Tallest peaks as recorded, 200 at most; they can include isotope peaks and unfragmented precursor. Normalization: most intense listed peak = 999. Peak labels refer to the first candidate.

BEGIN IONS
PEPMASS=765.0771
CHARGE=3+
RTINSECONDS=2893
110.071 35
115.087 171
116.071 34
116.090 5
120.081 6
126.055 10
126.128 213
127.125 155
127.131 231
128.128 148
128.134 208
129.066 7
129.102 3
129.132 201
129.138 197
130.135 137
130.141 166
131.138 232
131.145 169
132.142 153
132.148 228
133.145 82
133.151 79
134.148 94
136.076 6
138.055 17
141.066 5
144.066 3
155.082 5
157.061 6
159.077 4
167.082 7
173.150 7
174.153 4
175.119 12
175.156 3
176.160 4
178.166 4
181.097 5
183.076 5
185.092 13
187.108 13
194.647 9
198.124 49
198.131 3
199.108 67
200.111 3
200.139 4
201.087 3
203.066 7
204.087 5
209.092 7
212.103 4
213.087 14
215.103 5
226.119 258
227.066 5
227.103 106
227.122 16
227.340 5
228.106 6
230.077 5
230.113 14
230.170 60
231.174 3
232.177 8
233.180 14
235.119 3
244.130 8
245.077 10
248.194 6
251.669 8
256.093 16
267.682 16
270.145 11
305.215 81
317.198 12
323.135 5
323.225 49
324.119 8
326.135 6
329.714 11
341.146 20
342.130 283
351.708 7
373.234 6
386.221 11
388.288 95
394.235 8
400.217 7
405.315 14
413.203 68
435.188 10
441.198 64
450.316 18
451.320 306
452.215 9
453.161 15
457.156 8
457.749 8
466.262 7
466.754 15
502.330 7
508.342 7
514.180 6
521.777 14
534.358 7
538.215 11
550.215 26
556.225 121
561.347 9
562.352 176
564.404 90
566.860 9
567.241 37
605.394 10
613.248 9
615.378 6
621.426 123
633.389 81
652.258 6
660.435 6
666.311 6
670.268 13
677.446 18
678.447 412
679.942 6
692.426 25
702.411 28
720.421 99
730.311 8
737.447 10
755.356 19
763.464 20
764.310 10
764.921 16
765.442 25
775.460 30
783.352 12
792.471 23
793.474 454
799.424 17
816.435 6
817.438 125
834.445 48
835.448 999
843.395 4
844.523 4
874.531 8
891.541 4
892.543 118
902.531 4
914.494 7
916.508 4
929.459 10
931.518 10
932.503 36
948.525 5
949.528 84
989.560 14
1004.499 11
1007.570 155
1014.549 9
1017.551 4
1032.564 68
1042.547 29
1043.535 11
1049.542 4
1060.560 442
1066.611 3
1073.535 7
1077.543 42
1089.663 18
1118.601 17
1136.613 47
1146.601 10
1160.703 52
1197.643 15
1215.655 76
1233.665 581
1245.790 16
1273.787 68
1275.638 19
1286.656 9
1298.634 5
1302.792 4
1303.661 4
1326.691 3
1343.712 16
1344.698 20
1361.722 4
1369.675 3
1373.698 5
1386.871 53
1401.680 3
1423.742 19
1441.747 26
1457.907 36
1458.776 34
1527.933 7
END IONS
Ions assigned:
m/z 451.32: y1+ +K[+304.2071]
m/z 564.40: y2+ +L
m/z 621.43: y3+ +G
m/z 678.45: y4+ +G
m/z 793.47: y5+ +D
m/z 892.54: y6+ +V
m/z 1007.57: y7+ +D
m/z 1136.61: y8+ +E
m/z 1233.67: y9+ +P
m/z 1361.72: y10+ +Q
m/z 1458.78: y11+ +P
m/z 562.35: b2+ +K[+304.2071]E
m/z 633.39: b3+ +A
m/z 317.20: b3++
m/z 720.42: b4+ +S
m/z 835.45: b5+ +D
m/z 932.50: b6+ +P
m/z 466.75: b6++
m/z 1060.56: b7+ +Q
m/z 1286.66: b9+ +PE
m/z 1401.68: b10+ +D
m/z 660.44: y4-H2O+
m/z 775.46: y5-H2O+
m/z 874.53: y6-H2O+
m/z 989.56: y7-H2O+
m/z 1118.60: y8-H2O+
m/z 1215.66: y9-H2O+
m/z 1343.71: y10-H2O+
m/z 1344.70: y10-NH3+
m/z 1441.75: y11-NH3+
m/z 615.38: b3-H2O+
m/z 702.41: b4-H2O+
m/z 351.71: b4-H2O++
m/z 817.44: b5-H2O+
m/z 914.49: b6-H2O+
m/z 457.75: b6-H2O++
m/z 1042.55: b7-H2O+
m/z 1043.54: b7-NH3+
m/z 521.78: b7-H2O++
m/z 405.32: a1+
m/z 534.36: a2+
m/z 605.39: a3+
m/z 692.43: a4+
m/z 1032.56: a7+
m/z 141.07: AS-H2O internal
m/z 159.08: AS internal
m/z 183.08: EA-H2O internal
m/z 185.09: DP-CO internal
m/z 187.11: DV-CO internal
m/z 198.12: PQ-CO internal
m/z 199.11: PE-CO internal
m/z 201.09: EA internal
m/z 203.07: SD internal
m/z 209.09: PE-H2O internal
m/z 213.09: DP internal
m/z 215.10: DV internal
m/z 226.12: PQ internal
m/z 227.07: ED-H2O internal
m/z 227.10: PE internal
m/z 230.08: DGG internal
m/z 245.08: ED internal
m/z 324.12: PED-H2O internal
m/z 341.15: DPQ internal
m/z 342.13: PED internal
m/z 441.20: PEDV internal
m/z 452.22: PQPE internal
m/z 556.23: PEDVD internal
m/z 567.24: PQPED internal
m/z 613.25: PEDVDG internal
m/z 666.31: PQPEDV internal
m/z 305.22: tag ion
m/z 126.13: reporter ion
m/z 127.13: reporter ion
m/z 127.13: reporter ion
m/z 128.13: reporter ion
m/z 128.13: reporter ion
m/z 129.13: reporter ion
m/z 129.14: reporter ion
m/z 130.14: reporter ion
m/z 130.14: reporter ion
m/z 131.14: reporter ion
m/z 131.15: reporter ion
m/z 132.14: reporter ion
m/z 132.15: reporter ion
m/z 133.15: reporter ion
m/z 133.15: reporter ion
m/z 134.15: reporter ion
m/z 200.11: PE-CO internal M+1
m/z 227.12: PQ internal M+1
m/z 228.11: PE internal M+1
Possible sequences:
  K[+304.2071]EASDPQPEDVDGGLK[+304.2071]: 70%
  [+304.2071]-KEASDPQPEDVDGGLK[+304.2071]: 30%
Observed mass: 2292.209 Da

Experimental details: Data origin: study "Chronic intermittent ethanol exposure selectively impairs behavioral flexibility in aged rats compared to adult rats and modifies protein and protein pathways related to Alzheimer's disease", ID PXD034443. Biological source: Rattus norvegicus. Sample details: material: hippocampus; time: young adult (8 weeks old at start); tmt mix: ethanol gavage and water gavage rats; fraction: 9. Digestion enzyme: trypsin. Tandem mass spectra were obtained on Q Exactive HF.